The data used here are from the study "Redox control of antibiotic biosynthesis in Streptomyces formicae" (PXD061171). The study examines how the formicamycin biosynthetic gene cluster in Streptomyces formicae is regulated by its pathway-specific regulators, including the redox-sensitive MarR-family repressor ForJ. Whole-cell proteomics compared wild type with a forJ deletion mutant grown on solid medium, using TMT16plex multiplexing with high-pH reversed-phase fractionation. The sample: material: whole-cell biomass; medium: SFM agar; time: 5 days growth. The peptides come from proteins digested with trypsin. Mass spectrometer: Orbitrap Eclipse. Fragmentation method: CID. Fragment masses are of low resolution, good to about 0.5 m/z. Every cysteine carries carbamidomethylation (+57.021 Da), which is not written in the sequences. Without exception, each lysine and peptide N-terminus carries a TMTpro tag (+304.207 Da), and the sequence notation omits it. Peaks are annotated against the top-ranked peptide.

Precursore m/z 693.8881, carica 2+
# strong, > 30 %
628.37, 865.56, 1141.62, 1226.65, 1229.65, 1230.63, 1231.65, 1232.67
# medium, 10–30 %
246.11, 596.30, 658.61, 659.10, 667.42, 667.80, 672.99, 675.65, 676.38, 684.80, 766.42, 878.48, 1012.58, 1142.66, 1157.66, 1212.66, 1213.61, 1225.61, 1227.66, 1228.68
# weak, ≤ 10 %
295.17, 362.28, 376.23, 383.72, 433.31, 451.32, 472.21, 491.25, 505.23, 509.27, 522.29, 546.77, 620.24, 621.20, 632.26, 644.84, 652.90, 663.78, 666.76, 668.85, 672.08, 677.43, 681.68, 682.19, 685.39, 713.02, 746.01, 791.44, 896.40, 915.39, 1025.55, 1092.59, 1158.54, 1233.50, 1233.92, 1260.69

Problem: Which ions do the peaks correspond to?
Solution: 246.11 is y2, 362.28 is b1, 491.25 is b2-H2O, 505.23 is y4-NH3, 509.27 is b2, 522.29 is y4, 596.30 is b3, 621.20 is y5, 667.42 is a4, 684.80 is parent-H2O++, 766.42 is b5, 791.44 is y7, 865.56 is b6, 878.48 is y8, 1012.58 is b7, 1025.55 is y9, 1141.62 is b8, 1142.66 is b8 isotope, 1212.66 is b9, 1213.61 is b9 isotope

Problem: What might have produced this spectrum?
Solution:
  GFSVAVFEAR [99%]

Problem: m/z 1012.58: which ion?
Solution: Peak m/z 1012.58 -> b7: the first 7 residues (GFSVAVF), charge 1+.

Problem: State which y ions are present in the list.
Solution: y2, y4, y5, y7, y8 and y9.